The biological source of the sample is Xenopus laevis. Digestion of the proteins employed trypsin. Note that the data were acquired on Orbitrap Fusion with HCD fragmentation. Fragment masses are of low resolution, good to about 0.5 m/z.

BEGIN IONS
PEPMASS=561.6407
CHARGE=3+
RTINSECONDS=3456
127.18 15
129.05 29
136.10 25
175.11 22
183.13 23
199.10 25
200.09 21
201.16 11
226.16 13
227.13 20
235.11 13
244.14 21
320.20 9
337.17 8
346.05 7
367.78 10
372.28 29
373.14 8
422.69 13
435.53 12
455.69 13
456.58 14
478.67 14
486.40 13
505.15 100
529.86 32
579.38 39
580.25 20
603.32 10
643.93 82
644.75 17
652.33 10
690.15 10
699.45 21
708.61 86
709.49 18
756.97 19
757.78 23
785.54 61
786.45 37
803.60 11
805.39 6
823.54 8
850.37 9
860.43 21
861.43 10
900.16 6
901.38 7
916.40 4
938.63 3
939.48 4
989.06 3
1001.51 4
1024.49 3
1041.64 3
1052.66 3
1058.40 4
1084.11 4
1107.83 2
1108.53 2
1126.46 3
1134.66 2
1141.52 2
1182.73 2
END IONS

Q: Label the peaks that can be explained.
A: y13+++ at 505.15, y12++ at 708.61, y11++ at 643.93, y14++ at 785.54, y10++ at 579.38, y9++ at 529.86, y6++ at 372.28, y1 at 175.11, y12-H2O++ at 699.45, y13++ at 756.97, y8++ at 486.40, y9 at 1058.40, y9-NH3 at 1041.64, b11 at 1182.73

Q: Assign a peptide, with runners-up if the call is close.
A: LGPEEVSLDIEAVRR (confidence 99%)